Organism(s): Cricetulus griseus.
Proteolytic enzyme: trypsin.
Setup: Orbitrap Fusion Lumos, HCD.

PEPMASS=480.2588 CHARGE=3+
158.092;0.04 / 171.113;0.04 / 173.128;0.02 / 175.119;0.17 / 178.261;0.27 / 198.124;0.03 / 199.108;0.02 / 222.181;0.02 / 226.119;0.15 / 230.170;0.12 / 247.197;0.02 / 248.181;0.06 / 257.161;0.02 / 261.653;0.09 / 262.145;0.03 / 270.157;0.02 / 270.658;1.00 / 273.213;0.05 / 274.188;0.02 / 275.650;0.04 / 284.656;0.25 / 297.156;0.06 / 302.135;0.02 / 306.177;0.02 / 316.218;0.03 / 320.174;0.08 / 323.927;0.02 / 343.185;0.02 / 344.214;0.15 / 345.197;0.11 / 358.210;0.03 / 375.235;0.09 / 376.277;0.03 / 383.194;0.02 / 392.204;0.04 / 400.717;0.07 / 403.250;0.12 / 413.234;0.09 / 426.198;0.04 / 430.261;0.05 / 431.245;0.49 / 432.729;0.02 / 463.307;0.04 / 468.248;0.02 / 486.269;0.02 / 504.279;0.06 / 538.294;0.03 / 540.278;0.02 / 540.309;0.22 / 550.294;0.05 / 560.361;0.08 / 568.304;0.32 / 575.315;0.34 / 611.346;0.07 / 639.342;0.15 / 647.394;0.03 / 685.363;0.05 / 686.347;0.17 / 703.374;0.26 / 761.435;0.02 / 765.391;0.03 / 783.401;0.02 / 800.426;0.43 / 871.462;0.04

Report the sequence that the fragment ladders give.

The precursor appears at m/z 480.2588 with charge 3+; its neutral mass is 1437.755 Da.

With water plus a proton (19.018) as the starting point, the y ladder from the C-terminus reads:
y1 175.119: +156.101 = R
y2 274.188: +99.069 = V
y3 375.235: +101.047 = T
y4 504.279: +129.044 = E
y5 575.315: +71.036 = A
y6 703.374: +128.059 = Q
y7 800.426: +97.052 = P
y8 871.462: +71.036 = A
Spacing between the final y ion and MH+: 567.30 = an open gap

We read the b series from the N-terminus, starting from a proton (1.007):
b1 344.214: +343.207 = N with the terminal +229.16
b2 431.245: +87.031 = S
b3 568.304: +137.059 = H
b4 639.342: +71.038 = A

matched_peptide = [TMT6plex]-NSHAPQAETVR; calculated_mass = 1437.753 Da.

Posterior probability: 0.99
Peak labels: 158.092 y1-NH3 | 175.119 y1 | 198.124 int PQ-CO | 226.119 int PQ | 230.170 tag ion | 257.161 y2-NH3 | 274.188 y2 | 275.650 b3-H2O++ | 284.656 b3++ | 297.156 int APQ | 302.135 int AET | 316.218 a1 | 320.174 b4++ | 343.185 y6-H2O++ | 344.214 b1 | 358.210 y3-NH3 | 375.235 y3 | 392.204 y7-NH3++ | 400.717 y7++ | 403.250 a2 | 413.234 b2-H2O | 426.198 int PQAE | 431.245 b2 | 432.729 b6++ | 468.248 b7++ | 486.269 y4-H2O | 504.279 y4 | 540.309 a3 | 550.294 b3-H2O | 568.304 b3 | 575.315 y5 | 611.346 a4 | 639.342 b4 | 685.363 y6-H2O | 686.347 y6-NH3 | 703.374 y6 | 783.401 y7-NH3 | 800.426 y7 | 871.462 y8